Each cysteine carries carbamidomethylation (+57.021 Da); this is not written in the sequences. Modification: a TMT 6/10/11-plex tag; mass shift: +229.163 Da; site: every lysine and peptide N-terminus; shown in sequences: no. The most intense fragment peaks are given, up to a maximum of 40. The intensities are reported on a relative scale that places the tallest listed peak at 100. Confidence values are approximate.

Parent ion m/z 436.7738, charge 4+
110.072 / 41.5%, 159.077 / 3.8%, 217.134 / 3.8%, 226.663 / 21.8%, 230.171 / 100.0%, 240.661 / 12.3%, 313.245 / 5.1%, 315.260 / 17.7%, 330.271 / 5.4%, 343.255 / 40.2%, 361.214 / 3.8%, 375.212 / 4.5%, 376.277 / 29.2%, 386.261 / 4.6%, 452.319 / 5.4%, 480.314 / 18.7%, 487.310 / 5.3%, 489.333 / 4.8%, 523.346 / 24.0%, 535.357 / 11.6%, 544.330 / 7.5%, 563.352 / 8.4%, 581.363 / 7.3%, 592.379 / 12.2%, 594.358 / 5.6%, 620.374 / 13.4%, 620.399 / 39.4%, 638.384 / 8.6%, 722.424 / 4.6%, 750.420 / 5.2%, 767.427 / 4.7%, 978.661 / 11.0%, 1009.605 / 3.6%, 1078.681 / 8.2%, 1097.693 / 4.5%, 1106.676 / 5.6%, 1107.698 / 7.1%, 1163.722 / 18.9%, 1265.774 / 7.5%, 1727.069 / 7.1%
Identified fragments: 230.171 is intact tag, 110.072 is Imm-H, 343.255 is b1, 620.399 is y3, 376.277 is y1, 523.346 is y2, 1163.722 is y6, 480.314 is b2, 315.260 is a1, 620.374 is b4-18, 240.661 is b2^2, 638.384 is b4, 563.352 is b3-18, 544.330 is internal-GEK, 581.363 is b3, 452.319 is a2, 487.310 is internal-EK, 489.333 is y4^2, 767.427 is b5, 375.212 is b5-18^2, 159.077 is internal-TG
Rank 1: IHTGEKPFK
Estimated probability: 70%
Lower-ranked matches: LHTGEKPFK (confidence 30%)
The sequence fits with Ile and with Leu.
Precursor neutral mass: 1743.066 Da

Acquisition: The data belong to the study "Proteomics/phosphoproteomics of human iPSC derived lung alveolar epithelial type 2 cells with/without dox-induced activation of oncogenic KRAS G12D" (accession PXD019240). Biological source: Homo sapiens. Sample conditions: strain: iPSC line with NKX2-1 GFP and SFTPC tdTomato reporters; material: iPSC-derived alveolar epithelial type 2 cells; genotype: doxycycline-inducible KRAS G12D in AAVS1; extract: whole proteome; tmt mix: doxycycline vs vehicle. Digestion of the proteins employed trypsin. Measurements were performed with Q Exactive HF-X as the instrument. The software merged each recognised isotope cluster into one peak at charge 1.